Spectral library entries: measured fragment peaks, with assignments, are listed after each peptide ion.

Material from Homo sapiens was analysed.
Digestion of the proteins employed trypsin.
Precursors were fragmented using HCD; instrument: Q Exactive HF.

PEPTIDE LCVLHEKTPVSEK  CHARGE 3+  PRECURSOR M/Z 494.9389
125.108 : 80
129.103 : 590 "y1-H2O"
130.087 : 198 "y1-NH3"
133.043 : 116
136.076 : 102
147.113 : 361 "y1"
169.134 : 126 "internal-PV-CO"
175.091 : 88 "internal-CV-CO"
175.119 : 198
178.053 : 298
180.050 : 91
185.056 : 74
185.166 : 97
189.106 : 602 "a2"
197.129 : 83 "internal-PV"
203.085 : 75 "internal-CV"
210.026 : 135
217.102 : 362 "b2"
230.078 : 375
240.135 : 217
251.151 : 211 "internal-LH"
258.146 : 206 "y2-H2O"
262.151 : 146
267.109 : 210 "internal-HE"
276.157 : 107 "y2"
280.160 : 234 "y5(2+)"
316.169 : 112 "b3"
350.221 : 134 "internal-VLH"
363.188 : 470 "y3"
380.194 : 73 "internal-LHE"
387.190 : 99
395.202 : 105 "internal-HEK"
422.183 : 119
425.233 : 131
453.228 : 182 "internal-CVLH"
462.257 : 97 "y4"
506.328 : 478
518.773 : 82 "y9-H2O(2+)"
519.273 : 100 "y9-NH3(2+)"
527.782 : 882 "y9(2+)"
559.310 : 653 "y5"
561.842 : 170
570.357 : 385
582.290 : 159
584.326 : 404 "y10(2+)"
612.397 : 78
626.895 : 165
633.858 : 413 "y11(2+)"
643.352 : 140
660.358 : 264 "y6"
676.366 : 130
676.858 : 87
685.362 : 999 "y12(2+)"
689.391 : 109
710.367 : 97
775.394 : 112
788.453 : 305 "y7"
789.447 : 104
811.416 : 88
899.479 : 116 "y8-H2O"
917.497 : 476 "y8"
918.512 : 140
1007.534 : 81
1054.558 : 208 "y9"
Posterior probability: 99%

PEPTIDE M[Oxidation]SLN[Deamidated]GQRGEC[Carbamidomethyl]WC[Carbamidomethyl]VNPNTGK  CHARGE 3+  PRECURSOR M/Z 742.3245
129.103 : 95 "y1-H2O"
130.066 : 198
133.044 : 110 "Imm-C(cam)"
143.082 : 102
146.064 : 81
147.113 : 71 "y1"
155.119 : 57
159.092 : 309 "Imm-W"
171.077 : 92 "b2-CH4SO"
173.129 : 101
178.054 : 53
191.085 : 134
201.070 : 62
204.135 : 206 "y2"
207.081 : 234 "a2"
212.103 : 162 "internal-NP"
219.080 : 121
235.076 : 454 "b2"
284.161 : 102 "b3-CH4SO"
305.183 : 269 "y3"
313.150 : 143 "internal-PNT"
330.148 : 84 "b3-H2O"
348.160 : 212 "b3"
370.174 : 70 "internal-PNTG"
381.033 : 101
419.225 : 109 "y4"
498.269 : 138 "y5-H2O"
499.251 : 146 "y5-NH3"
516.279 : 999 "y5"
516.366 : 58
612.314 : 73 "y6-H2O"
613.296 : 101 "y6-NH3"
630.323 : 481 "y6"
729.390 : 312 "y7"
836.375 : 57
881.893 : 204 "y15(2+)"
889.421 : 296 "y8"
889.888 : 53
890.409 : 99
893.412 : 54
893.912 : 68
916.404 : 83
930.396 : 78 "y16-H2O(2+)"
930.893 : 114 "y16-NH3(2+)"
938.905 : 102
939.407 : 473 "y16(2+)"
947.393 : 97
989.424 : 57
993.968 : 73
995.947 : 164 "y17(2+)"
1004.447 : 76
1039.454 : 71 "y18(2+)"
1039.970 : 71
1044.458 : 80
1047.467 : 61
1047.963 : 104
1075.500 : 105 "y9"
1150.462 : 72 "b10"
1247.502 : 79
1248.491 : 117
1249.524 : 59
1361.562 : 62
1362.558 : 125
1475.608 : 61
Posterior probability: 99%

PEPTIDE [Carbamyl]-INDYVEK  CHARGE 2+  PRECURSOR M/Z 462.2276
120.081 : 503
129.103 : 761 "a1"
130.087 : 123 "y1-NH3"
134.994 : 63
136.076 : 267 "Imm-Y"
147.113 : 156 "y1"
155.082 : 48
157.098 : 127 "b1"
160.043 : 62
167.056 : 101
173.129 : 99
175.120 : 57
176.021 : 41
177.103 : 64
178.054 : 144
183.114 : 40
187.043 : 29
201.124 : 56
205.036 : 28
205.098 : 86
207.113 : 48
210.026 : 126
217.138 : 29
223.065 : 28
225.044 : 38
228.135 : 37
230.079 : 74
235.144 : 31
240.135 : 46
248.162 : 92
249.949 : 37
250.988 : 102
258.147 : 159 "y2-H2O"
263.141 : 39
267.960 : 31
276.156 : 159 "y2"
279.099 : 42
300.156 : 62
307.992 : 40
334.141 : 45
341.020 : 37
344.697 : 27
359.029 : 999
375.225 : 136 "y3"
376.115 : 31
379.203 : 94
393.141 : 248 "internal-NDY"
393.193 : 28
399.226 : 34
429.090 : 284
469.173 : 30
478.269 : 59
487.185 : 40
492.210 : 49 "internal-NDYV"
538.289 : 112 "y4"
591.350 : 69
609.268 : 29
653.317 : 117 "y5"
688.391 : 28
720.397 : 49
722.346 : 56
750.331 : 128 "y6-NH3"
767.359 : 345 "y6"
777.424 : 162
Posterior probability: 90%

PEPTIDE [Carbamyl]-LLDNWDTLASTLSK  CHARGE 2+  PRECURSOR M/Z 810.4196
120.081 : 126
121.033 : 108
129.103 : 854 "a1"
130.086 : 122 "y1-NH3"
134.994 : 642
144.048 : 209
147.113 : 97 "y1"
151.025 : 143
153.004 : 279
157.098 : 966 "b1"
159.092 : 203 "Imm-W"
160.043 : 179
166.966 : 160
176.021 : 237
178.053 : 999
187.025 : 94
199.181 : 156
201.127 : 84
203.020 : 431
205.036 : 199
210.026 : 978
212.021 : 113
216.134 : 100 "y2-H2O"
221.031 : 106
225.161 : 98
227.175 : 107
229.120 : 145 "internal-LD"
234.146 : 586 "y2"
260.041 : 169
270.182 : 346 "b2"
273.136 : 90
302.665 : 118
303.021 : 95
342.205 : 155
343.163 : 321 "internal-LDN"
347.230 : 276 "y3"
385.207 : 132 "b3"
418.948 : 107
448.279 : 288 "y4"
454.234 : 98
499.259 : 88 "b4"
535.310 : 557 "y5"
606.346 : 628 "y6"
642.322 : 99
646.239 : 89
685.344 : 116 "b5"
719.435 : 351 "y7"
771.399 : 120
774.451 : 232
775.442 : 89
792.478 : 534
793.421 : 224
793.897 : 129
801.911 : 120 "prec-NH3(2+)"
820.482 : 505 "y8"
821.499 : 174
935.510 : 900 "y9"
1121.601 : 400 "y10"
1122.586 : 130
1235.627 : 292 "y11"
1333.626 : 117 "y12-NH3"
1334.646 : 103
1350.646 : 400 "y12"
1463.737 : 116 "y13"
Posterior probability: 85%

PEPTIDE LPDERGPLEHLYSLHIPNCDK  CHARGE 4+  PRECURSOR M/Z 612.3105
129.103 : 99 "y1-H2O"
130.087 : 93 "y1-NH3"
147.114 : 95 "y1"
175.107 : 52
178.054 : 310
203.020 : 191
210.027 : 129
212.104 : 60 "internal-PN"
251.152 : 65 "internal-HL"
288.627 : 83 "y5(2+)"
318.132 : 50
365.151 : 83 "y3"
413.699 : 65 "y7(2+)"
430.140 : 200 "internal-PNCD"
473.260 : 186
473.768 : 77
479.193 : 77 "y4"
502.253 : 94
516.254 : 157
548.944 : 97
572.792 : 220 "b10(2+)"
573.301 : 115
576.247 : 999 "y5"
577.240 : 249
584.043 : 124 "y20(4+)"
584.291 : 200 "y20(4+) M+1"
614.334 : 68
629.337 : 106 "b11(2+)"
651.834 : 63 "y11(2+)"
654.323 : 92
661.371 : 53
688.830 : 115
689.331 : 197 "y6"
690.345 : 78
697.841 : 85
698.341 : 91
707.690 : 82 "y18(3+)"
710.873 : 79 "b12(2+)"
711.366 : 62 "y12-H2O(2+)"
716.868 : 53
720.363 : 70 "y12(2+)"
745.379 : 303 "b13-H2O(2+)"
754.380 : 172 "b13(2+)"
777.393 : 81
778.388 : 199 "y20(3+)"
791.409 : 66
792.407 : 89
796.926 : 67
797.411 : 90
801.920 : 165 "b14-H2O(2+)"
808.914 : 65
810.918 : 107 "b14(2+)"
822.909 : 134
826.390 : 84 "y7"
848.456 : 67
865.458 : 68
865.956 : 89
879.469 : 147 "b15(2+)"
879.954 : 149
894.432 : 92
945.522 : 114
1020.508 : 87
1026.516 : 56 "y9"
1189.570 : 92 "y10"
Posterior probability: 99%